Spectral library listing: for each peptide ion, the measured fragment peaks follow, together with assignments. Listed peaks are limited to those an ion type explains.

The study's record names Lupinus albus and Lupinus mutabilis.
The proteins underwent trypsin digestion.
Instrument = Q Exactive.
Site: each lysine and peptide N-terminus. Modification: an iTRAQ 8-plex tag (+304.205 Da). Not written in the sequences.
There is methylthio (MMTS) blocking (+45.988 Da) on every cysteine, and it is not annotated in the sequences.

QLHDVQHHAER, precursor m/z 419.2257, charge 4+
175.121	57	y1
253.095	29	HD internal
256.634	64	y4++
305.213	25	cleaved tag
325.164	23	y5++
375.201	100	y3
399.725	67	b4++
433.273	73	b1
512.262	75	y4
546.355	37	b2
564.768	53	y9++
649.320	39	y5
Match probability: 99%

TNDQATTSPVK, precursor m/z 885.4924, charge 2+
305.212	28	cleaved tag
406.257	22	b1
451.317	83	y1
520.301	20	b2
635.328	79	b3
763.387	43	b4
806.430	14	a5
816.410	7	b5-H2O
834.426	44	b5
876.487	100	precursor-H2O++
936.563	21	y6
1007.599	20	y7
1118.639	10	y8-NH3
1135.667	22	y8
1250.667	9	y9
1291.682	8	a10
1319.680	31	b10
1364.719	15	y10
Match probability: 85%
Not ruled out: TNDQATSTPVK, 15%